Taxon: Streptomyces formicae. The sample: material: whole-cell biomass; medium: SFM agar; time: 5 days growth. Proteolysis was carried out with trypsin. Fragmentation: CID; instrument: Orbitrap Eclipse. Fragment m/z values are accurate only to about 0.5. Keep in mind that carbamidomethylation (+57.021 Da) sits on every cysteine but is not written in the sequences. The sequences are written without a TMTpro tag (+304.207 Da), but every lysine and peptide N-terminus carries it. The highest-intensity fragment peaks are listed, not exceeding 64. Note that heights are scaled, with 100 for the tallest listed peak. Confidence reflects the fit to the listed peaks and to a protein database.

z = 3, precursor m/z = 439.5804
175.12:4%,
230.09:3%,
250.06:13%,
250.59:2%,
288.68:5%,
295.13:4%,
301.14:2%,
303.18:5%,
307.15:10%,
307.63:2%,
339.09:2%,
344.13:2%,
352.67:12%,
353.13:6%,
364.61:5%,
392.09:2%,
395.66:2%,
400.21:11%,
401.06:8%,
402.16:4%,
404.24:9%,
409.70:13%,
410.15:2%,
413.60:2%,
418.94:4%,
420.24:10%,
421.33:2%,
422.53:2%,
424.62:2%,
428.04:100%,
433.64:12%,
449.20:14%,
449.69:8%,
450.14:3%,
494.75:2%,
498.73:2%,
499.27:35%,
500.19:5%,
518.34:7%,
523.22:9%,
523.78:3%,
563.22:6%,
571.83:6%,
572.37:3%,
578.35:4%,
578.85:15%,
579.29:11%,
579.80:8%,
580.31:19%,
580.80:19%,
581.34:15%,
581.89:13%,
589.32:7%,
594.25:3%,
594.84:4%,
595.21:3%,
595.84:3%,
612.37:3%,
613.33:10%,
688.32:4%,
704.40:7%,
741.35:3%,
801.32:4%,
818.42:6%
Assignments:
m/z 175.12: y1
m/z 303.18: y2
m/z 499.27: y4
m/z 250.06: y4^2
m/z 613.33: y5
m/z 307.15: y5^2
m/z 400.21: y7^2
m/z 404.24: b1
m/z 518.34: b2
m/z 589.32: b3
m/z 704.40: b4
m/z 352.67: b4^2
m/z 818.42: b5
m/z 409.70: b5^2
m/z 571.83: b8^2
m/z 433.64: precursor-H2O^3
m/z 500.19: y4 iso1
Best hit: VNADNPVQR
Assignment confidence: 99%
Other candidates: none close
Elemental formula: C49[13C]7H94N16[15N]2O18
Precursor error: +1.9 ppm
Share of listed intensity explained: 32%
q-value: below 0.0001
From protein: Acyl-CoA:diacylglycerol acyltransferase (KY5_0218c, A0A291Q153)
Location: 241-249
Organism: Streptomyces formicae
Precursor neutral mass: 1315.719 Da
Order not fixed by the main ion series: P6-V7